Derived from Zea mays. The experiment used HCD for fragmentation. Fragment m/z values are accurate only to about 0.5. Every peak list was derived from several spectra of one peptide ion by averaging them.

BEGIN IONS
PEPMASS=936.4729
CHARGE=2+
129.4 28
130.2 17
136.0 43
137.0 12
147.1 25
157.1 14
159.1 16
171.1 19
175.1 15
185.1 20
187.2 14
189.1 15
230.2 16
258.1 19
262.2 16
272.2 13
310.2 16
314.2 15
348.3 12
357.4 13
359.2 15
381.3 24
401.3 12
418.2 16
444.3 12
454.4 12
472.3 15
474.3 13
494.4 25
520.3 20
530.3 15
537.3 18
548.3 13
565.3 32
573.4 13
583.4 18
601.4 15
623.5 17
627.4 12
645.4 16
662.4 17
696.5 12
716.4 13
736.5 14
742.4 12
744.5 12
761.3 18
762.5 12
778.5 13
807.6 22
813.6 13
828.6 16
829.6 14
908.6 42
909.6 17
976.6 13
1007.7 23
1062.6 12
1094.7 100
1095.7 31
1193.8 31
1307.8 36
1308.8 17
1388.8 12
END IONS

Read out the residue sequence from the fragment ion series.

Precursor at m/z 936.4729 and 2+, hence neutral mass 1870.931 Da.

y ions read from the C-terminal end; the starting point is water plus a proton (19.018):
y1 147.1: +128.1 = K/Q
y2 310.2: +163.1 = Y
y3 381.3: +71.1 = A
y4 494.4: +113.1 = L/I
y5 623.5: +129.1 = E
y6 736.5: +113.0 = L/I
y7 807.6: +71.1 = A
y8 908.6: +101.0 = T
y9 1007.7: +99.1 = V
y10 1094.7: +87.0 = S
y11 1193.8: +99.1 = V
y12 1307.8: +114.0 = N
From the last y ion up to MH+: 564.1 = a gap, not read here

The b ions, taken from the N-terminus, build up from a proton (1.007):
b2 189.1: +188.1 = perhaps G + M, or S + T (order unknown)
b4 418.2: +229.1 = perhaps D + N, or K/Q + T (order unknown)
b5 565.3: +147.1 = F
b7 778.5: +213.2 = perhaps G + R, or N + V (order unknown)

From these steps alone: [188.1 Da][229.1 Da]FNVSVTALELAY(K/Q). Each L may be isoleucine.

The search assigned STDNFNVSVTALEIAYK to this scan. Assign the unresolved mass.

188.1 = ST (calculated 188.080)
229.1 = DN (calculated 229.070)
Calculated mass 1870.931 Da; observed 1870.931 Da.

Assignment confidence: 99%
Marked peaks: y_1 (147.1), y_2 (310.2), y_3 (381.3), y_4 (494.4), y_5 (623.5), y_6 (736.5), y_7 (807.6), y_8 (908.6), y_9 (1007.7), y_10 (1094.7), y_11 (1193.8), y_12 (1307.8), b_2 (189.1), b_4 (418.2), b_5 (565.3), b_7 (778.5), b_2-H2O (171.1), b_4-NH3 (401.3), b_5-NH3 (548.3), b_6-NH3 (662.4), b_7-NH3 (761.3), a_5 (537.3), Imm-Y (136.0), y_8 isotope (909.6), y_10 isotope (1095.7), y_12 isotope (1308.8)